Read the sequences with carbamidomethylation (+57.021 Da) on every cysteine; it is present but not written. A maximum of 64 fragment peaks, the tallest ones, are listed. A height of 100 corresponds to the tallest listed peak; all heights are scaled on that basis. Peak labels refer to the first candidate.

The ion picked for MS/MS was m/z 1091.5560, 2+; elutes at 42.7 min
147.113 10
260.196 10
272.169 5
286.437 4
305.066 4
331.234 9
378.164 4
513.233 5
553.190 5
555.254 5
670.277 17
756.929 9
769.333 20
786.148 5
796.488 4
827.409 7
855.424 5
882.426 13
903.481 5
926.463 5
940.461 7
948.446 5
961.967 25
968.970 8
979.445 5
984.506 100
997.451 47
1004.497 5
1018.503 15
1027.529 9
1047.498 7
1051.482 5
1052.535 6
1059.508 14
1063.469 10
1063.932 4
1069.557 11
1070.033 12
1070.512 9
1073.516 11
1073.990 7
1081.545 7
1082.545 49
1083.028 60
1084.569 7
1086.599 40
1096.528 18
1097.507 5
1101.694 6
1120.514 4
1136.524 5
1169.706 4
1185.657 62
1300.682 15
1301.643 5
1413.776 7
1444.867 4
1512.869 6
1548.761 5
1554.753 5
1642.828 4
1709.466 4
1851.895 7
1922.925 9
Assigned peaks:
y1 +K 147.113
y2 +I 260.196
y3 +A 331.234
y10 1086.599
y11 +V 1185.657
y12 +D 1300.682
y13 +L 1413.776
y14^2 +V 756.929
y17^2 +YYE 984.506
b3 +VDY 378.164
b5 +YE 670.277
b6 +V 769.333
b7 +L 882.426
b8 +D 997.451
b9 +V 1096.528
b13 1548.761
b16 +SSE 1851.895
b17 +A 1922.925
b17^2 961.967
b18^2 +I 1018.503
y10-NH3 1069.557
b8-H2O 979.445
p-H2O^2 1082.545
p-NH3^2 1083.028
Proposed sequence: VDYYEVLDVPRQASSEAIK
Est. probability: 0.99
Modifications: none
Theoretical neutral mass: 2181.0954 Da
Precursor error: +1.0 ppm
Matched intensity: 70%
Measured neutral mass: 2181.097 Da

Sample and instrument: The sample: run type: standard. For these spectra the fragmentation method was HCD. The sample consists of synthetic peptides.